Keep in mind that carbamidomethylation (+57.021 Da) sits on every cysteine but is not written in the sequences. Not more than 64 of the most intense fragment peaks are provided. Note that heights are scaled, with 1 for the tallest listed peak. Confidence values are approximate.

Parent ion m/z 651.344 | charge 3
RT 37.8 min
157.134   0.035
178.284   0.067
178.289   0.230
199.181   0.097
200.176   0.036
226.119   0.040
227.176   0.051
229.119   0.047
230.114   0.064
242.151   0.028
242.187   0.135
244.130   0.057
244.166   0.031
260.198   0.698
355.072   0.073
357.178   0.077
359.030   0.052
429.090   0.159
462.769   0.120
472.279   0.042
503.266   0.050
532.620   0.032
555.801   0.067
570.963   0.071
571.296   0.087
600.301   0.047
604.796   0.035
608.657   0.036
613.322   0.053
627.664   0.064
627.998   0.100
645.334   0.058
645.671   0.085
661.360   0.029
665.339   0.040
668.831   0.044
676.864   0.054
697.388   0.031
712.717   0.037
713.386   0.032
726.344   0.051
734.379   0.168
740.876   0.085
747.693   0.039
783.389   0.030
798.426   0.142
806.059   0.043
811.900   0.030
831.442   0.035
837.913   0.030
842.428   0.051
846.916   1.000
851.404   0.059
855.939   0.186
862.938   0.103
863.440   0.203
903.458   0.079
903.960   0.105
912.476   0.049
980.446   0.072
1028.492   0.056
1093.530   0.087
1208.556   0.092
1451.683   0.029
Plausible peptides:
1) AGIDKDIEGEARPQPDIK (prob. 99%)
PTMs: none; Molecular formula: C83H138N24O30; Matched intensity: 65%; Cleavages seen: 13 of 17; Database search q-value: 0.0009; Source protein: Energy-dependent translational throttle protein EttA (ettA, P0A9W4); Species: Escherichia coli; Termini: one end was not made by the enzyme; Order not fixed by the main ion series: G9-E10, A11-R12, P13-Q14, P15-D16
Peak annotations:
m/z 226.119: PQ internal
m/z 229.119: ID internal
m/z 242.151: b3
m/z 242.187: y2-H2O
m/z 244.130: DK internal
m/z 260.198: y2
m/z 357.178: b4
m/z 462.769: y8++
m/z 472.279: y4
m/z 555.801: y10++
m/z 570.963: y15+++
m/z 571.296: y15+++ isotope
m/z 600.301: b6
m/z 608.657: y16+++
m/z 627.664: y17+++
m/z 627.998: y17+++ isotope
m/z 645.334: parent-H2O+++
m/z 645.671: parent-NH3+++
m/z 676.864: y12++
m/z 697.388: y6
m/z 713.386: b7
m/z 734.379: y13++
m/z 740.876: b14++
m/z 798.426: y14++
m/z 837.913: b16-H2O++
m/z 842.428: b8
m/z 846.916: b16++
m/z 855.939: y15++
m/z 903.458: b17++
m/z 903.960: y16-NH3++
m/z 912.476: y16++
m/z 1028.492: b10

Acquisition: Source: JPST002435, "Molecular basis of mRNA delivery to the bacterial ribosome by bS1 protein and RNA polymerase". Species of origin: Escherichia coli. Experimental condition: fraction: peptide SEC fraction 8. Proteins were digested with trypsin. Instrument: Orbitrap Fusion Lumos; fragmentation: HCD.